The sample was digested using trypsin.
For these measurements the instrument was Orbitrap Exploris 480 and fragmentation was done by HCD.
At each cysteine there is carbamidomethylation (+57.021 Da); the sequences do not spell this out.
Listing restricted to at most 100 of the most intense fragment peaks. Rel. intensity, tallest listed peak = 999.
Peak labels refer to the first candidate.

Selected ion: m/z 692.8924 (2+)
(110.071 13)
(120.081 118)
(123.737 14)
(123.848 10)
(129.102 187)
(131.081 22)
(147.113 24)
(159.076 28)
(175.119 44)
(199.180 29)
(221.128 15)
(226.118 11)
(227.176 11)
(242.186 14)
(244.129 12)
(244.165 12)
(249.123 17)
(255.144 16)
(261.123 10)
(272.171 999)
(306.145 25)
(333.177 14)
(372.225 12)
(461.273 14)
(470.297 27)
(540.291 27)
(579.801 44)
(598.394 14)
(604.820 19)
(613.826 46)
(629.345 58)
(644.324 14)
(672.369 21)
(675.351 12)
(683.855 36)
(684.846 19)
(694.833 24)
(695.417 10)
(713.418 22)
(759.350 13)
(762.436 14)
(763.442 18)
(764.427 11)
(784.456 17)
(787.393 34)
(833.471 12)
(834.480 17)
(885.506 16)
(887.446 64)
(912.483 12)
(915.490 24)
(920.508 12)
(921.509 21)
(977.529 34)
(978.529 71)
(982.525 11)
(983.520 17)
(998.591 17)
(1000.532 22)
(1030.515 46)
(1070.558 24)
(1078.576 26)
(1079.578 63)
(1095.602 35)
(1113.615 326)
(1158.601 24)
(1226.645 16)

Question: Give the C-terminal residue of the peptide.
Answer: Arginine, i.e. R.

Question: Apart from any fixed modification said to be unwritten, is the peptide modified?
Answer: Modifications to report: none.

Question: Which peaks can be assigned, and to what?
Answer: 175.119 is y1 +R | 272.171 is y2 +P | 672.369 is y6 | 787.393 is y7 +D | 915.490 is y8 +K | 1030.515 is y9 +D | 1158.601 is y10 +K | 227.176 is b2 +LL | 470.297 is b4 +KD | 598.394 is b5 +K | 713.418 is b6 +D | 784.456 is b7 +A | 885.506 is b8 +T | 998.591 is b9 +I | 1113.615 is b10 +D | 255.144 is y2-17 | 1095.602 is b10-18 | 199.180 is a2 | 242.186 is int LK | 244.129 is int KD | 372.225 is int KDK

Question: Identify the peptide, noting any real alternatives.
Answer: LLKDKDATIDPR
Probability correct: 0.99
Likely interfering peptide: SAFTGSASTIKADK, 2+, precursor 692.36. Ions: 147.113 is y1 | 159.076 is b2 | 306.145 is b3 | 333.177 is y3 | 461.273 is y4 | 762.436 is y7 | 833.471 is y8 | 920.508 is y9 | 977.529 is y10 | 1078.576 is y11